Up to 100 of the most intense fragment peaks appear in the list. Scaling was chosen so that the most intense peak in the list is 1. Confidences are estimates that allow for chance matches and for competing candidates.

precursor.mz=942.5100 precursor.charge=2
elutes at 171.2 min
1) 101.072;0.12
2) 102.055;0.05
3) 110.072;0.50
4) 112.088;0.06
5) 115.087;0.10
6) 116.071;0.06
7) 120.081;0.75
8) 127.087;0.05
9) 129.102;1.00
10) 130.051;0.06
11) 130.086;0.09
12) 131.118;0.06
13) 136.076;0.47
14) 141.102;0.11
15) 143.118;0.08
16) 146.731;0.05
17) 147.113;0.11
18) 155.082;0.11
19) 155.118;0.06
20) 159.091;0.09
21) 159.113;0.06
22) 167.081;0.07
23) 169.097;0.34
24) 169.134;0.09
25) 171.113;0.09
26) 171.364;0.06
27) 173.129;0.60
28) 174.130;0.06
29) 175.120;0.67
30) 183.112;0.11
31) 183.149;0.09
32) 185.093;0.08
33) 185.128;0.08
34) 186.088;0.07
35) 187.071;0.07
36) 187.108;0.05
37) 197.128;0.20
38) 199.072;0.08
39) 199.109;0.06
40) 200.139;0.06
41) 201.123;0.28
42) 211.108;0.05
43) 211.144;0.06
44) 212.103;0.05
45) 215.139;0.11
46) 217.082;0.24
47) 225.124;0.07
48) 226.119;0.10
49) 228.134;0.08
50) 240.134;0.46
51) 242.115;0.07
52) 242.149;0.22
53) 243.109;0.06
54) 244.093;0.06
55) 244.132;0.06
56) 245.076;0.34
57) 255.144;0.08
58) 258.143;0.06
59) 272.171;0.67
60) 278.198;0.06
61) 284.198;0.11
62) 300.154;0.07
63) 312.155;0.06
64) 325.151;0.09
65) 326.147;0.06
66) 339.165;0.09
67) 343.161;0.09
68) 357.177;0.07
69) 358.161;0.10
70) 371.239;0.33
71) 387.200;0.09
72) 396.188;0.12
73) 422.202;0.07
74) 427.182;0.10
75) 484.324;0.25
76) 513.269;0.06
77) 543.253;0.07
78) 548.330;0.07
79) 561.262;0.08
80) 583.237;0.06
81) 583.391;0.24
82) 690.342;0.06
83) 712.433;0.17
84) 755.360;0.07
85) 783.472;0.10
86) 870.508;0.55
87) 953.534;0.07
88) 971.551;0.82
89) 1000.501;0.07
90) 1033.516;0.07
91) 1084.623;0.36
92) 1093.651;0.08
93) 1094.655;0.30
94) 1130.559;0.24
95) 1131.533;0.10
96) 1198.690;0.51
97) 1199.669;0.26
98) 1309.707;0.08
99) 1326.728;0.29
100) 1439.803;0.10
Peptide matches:
- TVN[Deamidated]ELQNLTSAEVIVPR [0.95]
Mods: deamidation on N3
Elemental formula: C81H138N22O29
Mass error: +2.9 ppm
Intensity explained: 41%
Source protein: Insulin-like growth factor 2 mRNA-binding protein 2 (IGF2BP2, Q9Y6M1)
Protein's organism: Homo sapiens
Neutral mass: 1883.005 Da
Residues whose order the peaks leave open: T1-V2, N3-E4
Annotated peaks:
101.072: Q immonium
102.055: E immonium
112.088: R-NH3 immonium
173.129: a2
174.130: a2 13C
175.120: y1
183.112: b2-H2O
201.123: b2
255.144: y2-NH3
272.171: y2
300.154: internal AEV
358.161: internal N[Deamidated]EL
371.239: y3
427.182: b4-H2O
484.324: y4
583.391: y5
712.433: y6
783.472: y7
870.508: y8
953.534: y9-H2O
971.551: y9
1084.623: y10
1198.690: y11
1309.707: y12-NH3
1326.728: y12
1439.803: y13

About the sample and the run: Source species: Homo sapiens. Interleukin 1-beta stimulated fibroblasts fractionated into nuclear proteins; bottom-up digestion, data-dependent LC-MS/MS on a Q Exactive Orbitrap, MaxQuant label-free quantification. Conditions of this sample: material: fibroblast cells; treatment: interleukin 1-beta; extract: nuclear protein fraction; method: data-dependent LC-MS/MS, Q Exactive, label-free. Digested with trypsin. Fragmentation method: HCD.